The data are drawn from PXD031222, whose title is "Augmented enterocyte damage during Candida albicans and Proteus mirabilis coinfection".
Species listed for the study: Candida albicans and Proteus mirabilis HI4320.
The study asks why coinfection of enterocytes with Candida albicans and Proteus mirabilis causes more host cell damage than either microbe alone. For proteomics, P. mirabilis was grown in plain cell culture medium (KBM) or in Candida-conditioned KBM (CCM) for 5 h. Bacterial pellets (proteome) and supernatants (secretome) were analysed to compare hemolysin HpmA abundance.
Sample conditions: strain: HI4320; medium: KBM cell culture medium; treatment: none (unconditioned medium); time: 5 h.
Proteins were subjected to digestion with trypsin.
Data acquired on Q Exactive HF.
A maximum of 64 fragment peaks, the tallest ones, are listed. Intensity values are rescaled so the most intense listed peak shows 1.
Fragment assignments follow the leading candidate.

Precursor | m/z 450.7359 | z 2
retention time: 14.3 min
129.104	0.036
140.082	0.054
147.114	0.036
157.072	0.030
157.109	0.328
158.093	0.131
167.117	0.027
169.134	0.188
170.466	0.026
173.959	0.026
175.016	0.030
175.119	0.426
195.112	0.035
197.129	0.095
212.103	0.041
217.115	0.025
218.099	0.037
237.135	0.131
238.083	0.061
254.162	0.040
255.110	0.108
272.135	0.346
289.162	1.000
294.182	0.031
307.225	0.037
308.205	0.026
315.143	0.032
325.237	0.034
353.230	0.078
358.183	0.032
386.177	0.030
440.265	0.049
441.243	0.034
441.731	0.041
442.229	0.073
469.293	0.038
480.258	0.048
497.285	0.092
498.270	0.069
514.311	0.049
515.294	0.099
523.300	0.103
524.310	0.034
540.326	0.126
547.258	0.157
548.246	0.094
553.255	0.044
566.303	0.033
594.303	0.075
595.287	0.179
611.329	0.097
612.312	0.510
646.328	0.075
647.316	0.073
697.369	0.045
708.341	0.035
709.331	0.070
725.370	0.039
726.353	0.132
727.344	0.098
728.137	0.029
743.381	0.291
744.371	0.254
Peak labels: 289.162 is y2, 612.312 is b6, 175.119 is y1, 272.135 is y2-17, 157.109 is y1-18, 744.371 is y7, 169.134 is internal PV-28, 595.287 is b6-17, 726.353 is b7, 237.135 is b2-17, 158.093 is y1-17, 727.344 is y7-17, 197.129 is internal PV, 548.246 is y5, 497.285 is b5, 353.230 is b3, 594.303 is b6-18, 647.316 is y6, 442.229 is precursor-17^2, 709.331 is b7-17, 440.265 is b4, 480.258 is b5-17, 441.731 is precursor-18^2, 254.162 is b2, 708.341 is b7-18, 325.237 is a3, 386.177 is y3-18
Ranked matches:
  RPVSGN(deam)NR | 99%
Modified residues: deamidation on N6
Monoisotopic mass: 899.4573 Da
Matched intensity: 69%
Bonds covered: 7 of 7
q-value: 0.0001
Protein: Large ribosomal subunit protein bL28 (rpmB, B4F0W9)